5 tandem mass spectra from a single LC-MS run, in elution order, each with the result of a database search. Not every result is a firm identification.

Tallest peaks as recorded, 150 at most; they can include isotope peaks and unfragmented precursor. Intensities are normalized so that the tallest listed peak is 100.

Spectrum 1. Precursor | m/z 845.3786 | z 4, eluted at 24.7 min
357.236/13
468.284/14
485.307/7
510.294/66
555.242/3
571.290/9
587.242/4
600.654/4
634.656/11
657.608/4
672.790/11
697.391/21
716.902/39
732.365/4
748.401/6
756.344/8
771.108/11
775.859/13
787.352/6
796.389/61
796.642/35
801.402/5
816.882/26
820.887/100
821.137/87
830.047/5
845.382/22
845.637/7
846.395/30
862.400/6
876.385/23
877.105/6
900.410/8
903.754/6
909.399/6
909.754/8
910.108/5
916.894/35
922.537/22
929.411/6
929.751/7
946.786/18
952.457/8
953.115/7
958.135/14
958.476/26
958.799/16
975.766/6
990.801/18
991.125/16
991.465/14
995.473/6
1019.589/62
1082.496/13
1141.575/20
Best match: S[+79.9663]LENETLNKEEDC[+57.0215]HS[+79.9663]PTSKPPKPDQPLK
Chance of being right: 45%
Also possible: S[+79.9663]LENET[+79.9663]LNKEEDC[+57.0215]HSPTSKPPKPDQPLK (20%); SLENET[+79.9663]LNKEEDC[+57.0215]HS[+79.9663]PTSKPPKPDQPLK (10%)
Positional isomers that this scan does not fully resolve.
Peak labels (best match):
| m/z | ion |
|---|---|
| 820.887 | precursor-98^4 |
| 821.137 | precursor-98^4 isotope |
| 510.294 | y9^2 |
| 1019.589 | y9 |
| 716.902 | y13^2 |
| 845.382 | precursor^4 |
| 922.537 | y8 |
| 697.391 | y6 |
| 468.284 | y4-17 |
| 952.457 | y24^3 |
| 485.307 | y4 |
| 845.637 | precursor^4 isotope |
| 555.242 | b9^2 |

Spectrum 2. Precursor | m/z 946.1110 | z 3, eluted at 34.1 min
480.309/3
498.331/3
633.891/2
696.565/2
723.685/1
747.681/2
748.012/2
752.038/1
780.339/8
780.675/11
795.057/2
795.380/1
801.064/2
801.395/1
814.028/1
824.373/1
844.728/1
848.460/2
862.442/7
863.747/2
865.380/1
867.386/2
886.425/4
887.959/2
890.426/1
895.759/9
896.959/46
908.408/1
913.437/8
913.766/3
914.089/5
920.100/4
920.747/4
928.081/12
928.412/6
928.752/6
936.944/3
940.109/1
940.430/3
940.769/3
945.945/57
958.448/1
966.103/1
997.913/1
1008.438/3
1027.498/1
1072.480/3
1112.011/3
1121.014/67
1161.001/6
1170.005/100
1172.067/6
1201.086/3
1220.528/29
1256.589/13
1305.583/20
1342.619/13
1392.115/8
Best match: LLGLTPPEGGAGDRSEEEASS[+79.9663]TEKPTK
Chance of being right: 15%
Also possible: LLGLTPPEGGAGDRSEEEASSTEKPT[+79.9663]K (15%); LLGLTPPEGGAGDRSEEEAS[+79.9663]STEKPTK (15%); LLGLTPPEGGAGDRSEEEASST[+79.9663]EKPTK (10%)
Positional isomers that this scan does not fully resolve.
Peak labels (best match):
| m/z | ion |
|---|---|
| 1170.005 | y22^2 |
| 1121.014 | y22-98^2 |
| 1220.528 | y23^2 |
| 1305.583 | y25^2 |
| 1256.589 | y25-98^2 |
| 1161.001 | y22-18^2 |
| 498.331 | b5 |
| 940.430 | precursor-17^3 |
| 940.769 | precursor-17^3 isotope |
| 1008.438 | y19^2 |
| 940.109 | precursor-18^3 |

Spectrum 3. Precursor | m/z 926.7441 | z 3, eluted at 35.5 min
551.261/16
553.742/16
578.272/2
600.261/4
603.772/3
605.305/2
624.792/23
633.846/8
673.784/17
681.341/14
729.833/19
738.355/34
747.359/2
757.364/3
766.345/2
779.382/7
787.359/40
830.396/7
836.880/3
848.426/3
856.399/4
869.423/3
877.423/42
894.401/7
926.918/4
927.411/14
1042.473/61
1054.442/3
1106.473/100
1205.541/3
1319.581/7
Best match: ARPPS[+79.9663]EHNTEFLNVPDQGMAGM[+15.9949]QR
Chance of being right: 60%
Also possible: ARPPSEHNT[+79.9663]EFLNVPDQGMAGM[+15.9949]QR (20%); ARPPS[+79.9663]EHNTEFLNVPDQGM[+15.9949]AGMQR (5%)
Positional isomers that this scan does not fully resolve.
Organism: Homo sapiens
Peak labels (best match):
| m/z | ion |
|---|---|
| 1106.473 | y10 |
| 1042.473 | y10-64 |
| 787.359 | b13^2 |
| 738.355 | b13-98^2 |
| 624.792 | b11-98^2 |
| 673.784 | b11^2 |
| 553.742 | y10^2 |
| 551.261 | b10-98^2 |
| 681.341 | b12-98^2 |
| 894.401 | y8 |
| 830.396 | y8-64 |
| 1319.581 | y12 |
| 836.880 | b14^2 |
| 1205.541 | y11 |
| 757.364 | b7-98 |
| 766.345 | y7 |
| 578.272 | y5 |

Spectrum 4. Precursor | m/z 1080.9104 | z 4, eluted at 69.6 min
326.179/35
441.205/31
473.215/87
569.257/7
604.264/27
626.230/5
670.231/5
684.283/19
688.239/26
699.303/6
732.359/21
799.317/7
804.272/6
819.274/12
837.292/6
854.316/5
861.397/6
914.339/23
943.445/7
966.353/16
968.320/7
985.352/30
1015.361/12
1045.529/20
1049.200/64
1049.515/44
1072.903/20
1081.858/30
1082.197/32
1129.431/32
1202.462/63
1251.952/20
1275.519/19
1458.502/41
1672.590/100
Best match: no reliable match

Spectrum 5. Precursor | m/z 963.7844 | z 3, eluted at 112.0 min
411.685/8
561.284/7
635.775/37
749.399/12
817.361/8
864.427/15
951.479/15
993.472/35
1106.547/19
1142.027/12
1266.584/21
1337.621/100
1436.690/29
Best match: EC[+57.0215]ESVLVNDFFLVAC[+57.0215]LEDFIENAR
Chance of being right: 90%
Modified residues: carbamidomethylation on C2 and carbamidomethylation on C15; Theoretical neutral mass: 2888.3361 Da; Organism: Homo sapiens
Peak labels:
| m/z | ion |
|---|---|
| 1337.621 | y11 |
| 993.472 | y8 |
| 1436.690 | y12 |
| 1266.584 | y10 |
| 1106.547 | y9 |
| 864.427 | y7 |
| 749.399 | y6 |

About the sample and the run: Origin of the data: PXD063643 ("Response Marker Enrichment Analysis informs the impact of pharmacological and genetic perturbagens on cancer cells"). Biological source: Homo sapiens. Conditions of this sample: strain: MV4-11; material: acute myeloid leukaemia cell line cells; health: acute myeloid leukaemia; extract: phosphopeptide enrichment (TiO2). Proteolytic enzyme: trypsin. Source instrument: Q Exactive.